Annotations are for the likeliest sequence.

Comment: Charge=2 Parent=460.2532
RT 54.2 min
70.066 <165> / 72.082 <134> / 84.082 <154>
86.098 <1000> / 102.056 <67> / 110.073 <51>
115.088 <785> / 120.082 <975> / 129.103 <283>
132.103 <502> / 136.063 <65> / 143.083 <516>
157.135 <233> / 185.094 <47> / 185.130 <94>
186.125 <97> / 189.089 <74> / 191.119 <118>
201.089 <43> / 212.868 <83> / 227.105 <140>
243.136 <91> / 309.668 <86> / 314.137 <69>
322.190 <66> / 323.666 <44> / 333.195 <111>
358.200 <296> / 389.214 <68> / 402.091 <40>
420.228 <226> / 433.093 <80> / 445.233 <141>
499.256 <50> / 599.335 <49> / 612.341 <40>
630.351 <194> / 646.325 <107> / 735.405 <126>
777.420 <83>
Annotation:
132.103  y1 +I
358.200  y3 +PE
445.233  y4 +S
630.351  y6 +GK
777.420  y7 +F
389.214  y7(2+)
143.083  b2 +AA
243.136  y2-H2O
612.341  y6-H2O
115.088  a2
185.094  internal SP
186.125  internal GK
227.105  internal PE
314.137  internal SPE
333.195  internal FGK
420.228  internal FGKS
70.066  imm. P
84.082  imm. K-NH3
86.098  imm. L/I
102.056  imm. E
120.082  imm. F
Assignment: AAFGKSPEI (0.99)
Modified residues: none | Molecular formula: C42H66N10O13 | Calculated monoisotopic mass: 918.4811 Da | Precursor error: +11.7 ppm | Matched intensity: 76% | Backbone bonds with an ion: 5 of 8 | Taxon: Homo sapiens | Neutral mass: 918.492 Da | Order not shown by the fragments: G4-K5, P7-E8

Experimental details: The sample was prepared from Homo sapiens. Experimental condition: strain: HAP1; material: cultured cells; extract: HLA class I immunopeptides (W6/32 immunoprecipitation). The workflow contained no protease digestion step. Fragmentation by HCD; spectra measured on Q Exactive HF.